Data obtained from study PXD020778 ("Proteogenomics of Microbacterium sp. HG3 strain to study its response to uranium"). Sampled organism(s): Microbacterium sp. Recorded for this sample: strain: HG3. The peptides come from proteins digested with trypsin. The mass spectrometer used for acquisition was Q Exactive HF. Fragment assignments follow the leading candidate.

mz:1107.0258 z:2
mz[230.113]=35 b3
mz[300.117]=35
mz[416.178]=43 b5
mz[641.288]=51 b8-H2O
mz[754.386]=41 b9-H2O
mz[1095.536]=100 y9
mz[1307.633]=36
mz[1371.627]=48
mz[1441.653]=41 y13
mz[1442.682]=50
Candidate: TGAADAATIAGM[Oxidation]APDEFLEAFK, probability 0.60